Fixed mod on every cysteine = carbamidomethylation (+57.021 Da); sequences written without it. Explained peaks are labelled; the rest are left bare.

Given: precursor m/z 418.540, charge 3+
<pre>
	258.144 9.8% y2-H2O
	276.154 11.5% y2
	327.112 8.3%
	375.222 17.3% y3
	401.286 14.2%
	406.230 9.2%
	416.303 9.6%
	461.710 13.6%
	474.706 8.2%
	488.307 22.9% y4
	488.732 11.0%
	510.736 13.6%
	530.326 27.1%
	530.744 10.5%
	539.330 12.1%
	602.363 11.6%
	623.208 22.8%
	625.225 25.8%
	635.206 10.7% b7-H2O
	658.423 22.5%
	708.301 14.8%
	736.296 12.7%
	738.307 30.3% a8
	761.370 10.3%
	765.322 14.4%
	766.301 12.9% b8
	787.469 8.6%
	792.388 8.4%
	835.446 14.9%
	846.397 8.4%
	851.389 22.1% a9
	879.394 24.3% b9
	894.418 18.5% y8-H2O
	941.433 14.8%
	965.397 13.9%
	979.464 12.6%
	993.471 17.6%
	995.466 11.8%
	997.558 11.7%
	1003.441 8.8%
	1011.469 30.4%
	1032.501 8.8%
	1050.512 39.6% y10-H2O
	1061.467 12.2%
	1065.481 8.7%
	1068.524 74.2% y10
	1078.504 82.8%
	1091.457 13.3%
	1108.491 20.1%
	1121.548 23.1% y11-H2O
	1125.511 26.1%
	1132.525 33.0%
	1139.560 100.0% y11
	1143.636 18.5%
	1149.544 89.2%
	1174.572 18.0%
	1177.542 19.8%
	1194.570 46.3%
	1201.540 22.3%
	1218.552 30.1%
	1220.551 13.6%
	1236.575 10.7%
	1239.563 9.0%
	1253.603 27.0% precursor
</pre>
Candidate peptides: {"NAGVEGSLIVEK, carrying a calcium ion in place of two protons (+37.947 Da) at an undetermined site": "40%"}
Neutral mass: 1252.598 Da

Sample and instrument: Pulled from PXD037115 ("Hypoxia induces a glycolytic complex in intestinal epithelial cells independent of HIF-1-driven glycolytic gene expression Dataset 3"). organism=Homo sapiens. Sample details: strain: Caco-2; material: cells. The digestion used trypsin. Recorded on Q Exactive. Fragment m/z values are singly charged equivalents where a charge could be assigned, and as recorded otherwise.